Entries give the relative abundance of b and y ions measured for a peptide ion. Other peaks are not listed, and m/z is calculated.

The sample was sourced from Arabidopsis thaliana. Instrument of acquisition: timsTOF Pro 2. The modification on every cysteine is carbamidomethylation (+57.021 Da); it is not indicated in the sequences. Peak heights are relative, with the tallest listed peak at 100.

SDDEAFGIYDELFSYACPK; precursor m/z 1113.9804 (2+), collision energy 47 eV
722.263	100 [b7]
518.173	80 [b5]
447.136	66 [b4]
404.196	54 [y3]
835.347	50 [b8]
1114.524	45 [y9]
1392.614	40 [y11]
725.329	40 [y6]
665.241	38 [b6]
475.233	34 [y4]
1562.720	27 [y13]
638.297	23 [y5]
872.397	20 [y7]
998.410	11 [b9]

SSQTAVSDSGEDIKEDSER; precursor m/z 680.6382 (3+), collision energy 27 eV
733.816	100 [y13^2]
632.786	99 [y11^2]
763.358	85 [y6]
661.315	76 [b7]
574.283	62 [b6]
933.422	62 [y17^2]
404.178	60 [b4]
703.326	58 [b14^2]
783.350	54 [y14^2]
635.263	51 [y5]
818.868	50 [y15^2]
869.392	7 [y16^2]

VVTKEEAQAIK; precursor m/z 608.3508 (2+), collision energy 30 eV
331.234	100 [y3]
530.330	95 [y5]
1017.557	78 [y9]
659.372	67 [y6]
788.415	55 [y7]
916.510	55 [y8]
956.505	40 [b9]
686.372	33 [b6]
1069.589	15 [b10]

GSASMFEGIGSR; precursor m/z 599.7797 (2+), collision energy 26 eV
983.461	100 [y9]
432.257	75 [y4]
765.389	55 [y7]
319.172	49 [y3]
303.130	39 [b4]
880.387	37 [b9]
896.429	35 [y8]
618.321	34 [y6]
489.278	32 [y5]
767.303	27 [b8]
1054.499	26 [y10]
581.239	10 [b6]

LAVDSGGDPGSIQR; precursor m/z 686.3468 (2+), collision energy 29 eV
543.277	100 [b6]
399.224	89 [b4]
657.368	57 [y6]
886.438	56 [y9]
1258.602	54 [y13]
560.315	48 [y5]
1088.497	44 [y11]
715.326	39 [b8]
956.432	35 [b11]
1197.575	22 [b13]
973.470	13 [y10]

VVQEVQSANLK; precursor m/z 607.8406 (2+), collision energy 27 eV
683.372	100 [b6]
660.367	90 [y6]
445.277	85 [y4]
555.314	82 [b5]
888.479	78 [y8]
759.436	52 [y7]
1016.537	36 [y9]
1115.605	30 [y10]

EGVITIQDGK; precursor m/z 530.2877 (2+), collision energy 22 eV
661.352	100 [y6]
560.304	85 [y5]
319.161	82 [y3]
930.525	57 [y9]
286.140	56 [b3]
447.220	56 [y4]
774.436	34 [y7]